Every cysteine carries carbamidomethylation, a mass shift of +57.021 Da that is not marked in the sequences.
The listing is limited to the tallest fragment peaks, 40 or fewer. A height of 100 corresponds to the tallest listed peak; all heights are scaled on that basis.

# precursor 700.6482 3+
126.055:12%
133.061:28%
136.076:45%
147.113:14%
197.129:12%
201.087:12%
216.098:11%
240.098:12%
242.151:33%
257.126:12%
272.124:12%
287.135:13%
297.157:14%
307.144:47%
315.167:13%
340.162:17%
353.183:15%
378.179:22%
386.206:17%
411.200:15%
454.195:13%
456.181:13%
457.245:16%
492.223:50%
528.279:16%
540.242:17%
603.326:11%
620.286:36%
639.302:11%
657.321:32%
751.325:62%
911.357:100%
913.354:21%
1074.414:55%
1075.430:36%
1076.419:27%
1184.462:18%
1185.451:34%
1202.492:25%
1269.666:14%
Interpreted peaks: 136.08 -> imm. Y | 147.11 -> y1 | 201.09 -> internal-AE | 216.10 -> internal-SQ | 242.15 -> internal-LQ | 257.13 -> internal-QQ | 272.12 -> internal-AAE | 287.14 -> internal-SQA | 297.16 -> b3-H2O | 307.14 -> y2 | 315.17 -> b3 | 378.18 -> y3 | 386.21 -> b4 | 456.18 -> y7++ | 457.25 -> b5 | 492.22 -> y4 | 528.28 -> b6 | 620.29 -> y5 | 639.30 -> b7-H2O | 657.32 -> b7 | 751.33 -> y6 | 911.36 -> y7 | 1074.41 -> y8 | 1185.45 -> y9-NH3 | 1202.49 -> y9
Proposed peptide: VSQAAAELQQYCMQNACK - 99%
Mods: only the fixed ones
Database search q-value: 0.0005
From protein: Guanine nucleotide-binding protein G(I)/G(S)/G(O) subunit gamma-10 (GNG10, P50151)
Order not fixed by the main ion series: V1-Q3, L8-Q9

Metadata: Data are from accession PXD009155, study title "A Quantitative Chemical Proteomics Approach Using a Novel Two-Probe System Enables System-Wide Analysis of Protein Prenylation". Organisms in this study: Homo sapiens and Mus musculus. The proteins underwent trypsin digestion. The experiment used Q Exactive as its mass spectrometer.